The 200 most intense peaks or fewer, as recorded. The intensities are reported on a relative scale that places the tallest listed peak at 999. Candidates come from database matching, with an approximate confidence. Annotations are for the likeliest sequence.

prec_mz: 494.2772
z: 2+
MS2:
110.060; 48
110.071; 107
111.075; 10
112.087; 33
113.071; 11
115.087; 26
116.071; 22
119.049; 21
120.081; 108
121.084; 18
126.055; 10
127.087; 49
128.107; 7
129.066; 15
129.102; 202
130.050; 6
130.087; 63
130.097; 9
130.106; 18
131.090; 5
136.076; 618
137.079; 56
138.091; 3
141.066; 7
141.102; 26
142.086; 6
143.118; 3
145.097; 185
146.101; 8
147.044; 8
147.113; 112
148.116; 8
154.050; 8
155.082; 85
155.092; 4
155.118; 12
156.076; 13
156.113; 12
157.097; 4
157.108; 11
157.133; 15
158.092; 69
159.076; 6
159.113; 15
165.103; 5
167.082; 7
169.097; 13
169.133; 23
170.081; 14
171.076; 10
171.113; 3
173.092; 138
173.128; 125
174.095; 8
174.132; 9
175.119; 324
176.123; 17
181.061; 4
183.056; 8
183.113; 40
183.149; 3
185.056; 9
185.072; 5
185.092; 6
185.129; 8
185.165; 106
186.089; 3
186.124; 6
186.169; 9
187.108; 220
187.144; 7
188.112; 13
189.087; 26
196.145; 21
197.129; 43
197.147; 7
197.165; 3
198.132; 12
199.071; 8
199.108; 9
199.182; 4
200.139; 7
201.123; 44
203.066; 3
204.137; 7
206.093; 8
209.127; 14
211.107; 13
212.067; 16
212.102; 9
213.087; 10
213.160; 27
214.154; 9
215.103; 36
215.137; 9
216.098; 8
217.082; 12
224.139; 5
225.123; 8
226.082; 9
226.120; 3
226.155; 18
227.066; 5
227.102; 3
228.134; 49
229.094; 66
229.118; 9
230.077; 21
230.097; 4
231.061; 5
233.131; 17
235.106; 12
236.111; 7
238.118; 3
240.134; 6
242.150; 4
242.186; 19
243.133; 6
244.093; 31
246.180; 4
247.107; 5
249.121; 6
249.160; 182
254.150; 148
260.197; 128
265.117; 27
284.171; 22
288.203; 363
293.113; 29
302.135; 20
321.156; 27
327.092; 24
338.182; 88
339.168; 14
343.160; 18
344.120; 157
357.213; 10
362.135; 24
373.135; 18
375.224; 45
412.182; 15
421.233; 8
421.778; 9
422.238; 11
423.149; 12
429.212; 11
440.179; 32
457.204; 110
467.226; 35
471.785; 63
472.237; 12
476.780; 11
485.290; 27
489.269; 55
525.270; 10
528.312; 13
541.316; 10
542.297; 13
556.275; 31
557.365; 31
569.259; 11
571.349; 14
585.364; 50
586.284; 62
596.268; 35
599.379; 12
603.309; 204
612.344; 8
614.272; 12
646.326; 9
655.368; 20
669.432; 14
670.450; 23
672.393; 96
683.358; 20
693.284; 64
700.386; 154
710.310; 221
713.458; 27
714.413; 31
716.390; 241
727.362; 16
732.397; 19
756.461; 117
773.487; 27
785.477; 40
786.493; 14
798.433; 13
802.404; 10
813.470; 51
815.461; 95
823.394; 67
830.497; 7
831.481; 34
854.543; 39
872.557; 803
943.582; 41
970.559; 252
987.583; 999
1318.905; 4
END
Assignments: 147.113 [y1 +K], 260.197 [y2 +L], 375.224 [y3 +D], 489.269 [y4 +N], 603.309 [y5 +N], 716.390 [y6 +I], 815.461 [y7 +V], 173.092 [b2 +AT], 129.102 [y1-H2O], 130.087 [y1-NH3], 242.186 [y2-H2O], 357.213 [y3-H2O], 472.237 [y4-NH3], 586.284 [y5-NH3], 798.433 [y7-NH3], 155.082 [b2-H2O], 254.150 [b3-H2O], 145.097 [a2], 131.090 [y1-NH3 13C], 146.101 [a2 13C], 148.116 [y1 13C], 174.095 [b2 13C]
Sequence: ATVINNDLK
Chance of being right: 99%
Theoretical neutral mass: 986.5397 Da
Explained intensity: 19%
Bonds covered: 7 of 8
Specificity: one end was not made by the enzyme
Order not fixed by the main ion series: A1-T2

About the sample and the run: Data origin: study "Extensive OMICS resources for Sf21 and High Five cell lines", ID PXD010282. Species in the dataset: Spodoptera frugiperda and Trichoplusia ni. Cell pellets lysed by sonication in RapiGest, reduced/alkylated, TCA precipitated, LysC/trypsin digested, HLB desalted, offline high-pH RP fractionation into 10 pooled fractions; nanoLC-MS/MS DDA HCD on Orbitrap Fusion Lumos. Experimental condition: strain: Sf21; material: cells; extract: tryptic peptides, high pH reversed-phase prefractionated; method: MaxQuant Andromeda peak list, HCD FTMS. Proteins were digested with trypsin. Fragments with a clear isotope pattern were recalculated as singly charged ions.